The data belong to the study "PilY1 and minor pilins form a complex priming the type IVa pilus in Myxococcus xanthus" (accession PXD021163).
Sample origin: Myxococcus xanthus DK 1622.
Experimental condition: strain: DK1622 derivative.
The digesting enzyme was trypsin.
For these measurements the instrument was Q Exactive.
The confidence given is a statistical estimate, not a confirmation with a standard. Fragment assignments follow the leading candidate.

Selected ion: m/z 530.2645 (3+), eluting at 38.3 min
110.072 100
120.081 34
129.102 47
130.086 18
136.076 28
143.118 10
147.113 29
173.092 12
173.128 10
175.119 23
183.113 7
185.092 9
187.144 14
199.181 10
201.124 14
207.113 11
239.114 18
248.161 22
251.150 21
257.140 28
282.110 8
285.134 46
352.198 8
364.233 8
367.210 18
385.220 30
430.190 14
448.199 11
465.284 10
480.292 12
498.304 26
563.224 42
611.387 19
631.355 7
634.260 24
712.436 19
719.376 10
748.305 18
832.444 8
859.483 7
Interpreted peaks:
| m/z | ion |
|---|---|
| 147.113 | y1 |
| 248.161 | y2 |
| 385.220 | y3 |
| 498.304 | y4 |
| 611.387 | y5 |
| 712.436 | y6 |
| 285.134 | b2 |
| 448.199 | b3 |
| 563.224 | b4 |
| 634.260 | b5 |
| 748.305 | b6 |
| 129.102 | y1-H2O |
| 130.086 | y1-NH3 |
| 367.210 | y3-H2O |
| 480.292 | y4-H2O |
| 430.190 | b3-H2O |
| 257.140 | a2 |
| 239.114 | int HT |
| 251.150 | int LH |
| 352.198 | int LHT |
| 364.233 | int ILH |
| 465.284 | int TILH |
| 110.072 | H immonium |
| 120.081 | F immonium |
| 136.076 | Y immonium |
Suggested sequence: HFYDANETILHTK
Confidence: almost certain
Modified residues: none
Formula: C72H105N19O22
Calculated monoisotopic mass: 1587.7682 Da
Share of listed intensity explained: 80%
Bonds covered: 11 of 12
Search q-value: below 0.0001
From protein: Aconitate hydratase A (MXAN_1282, Q1DCT4)
Location: 103-115
Organism: Myxococcus xanthus
Measured neutral mass: 1587.772 Da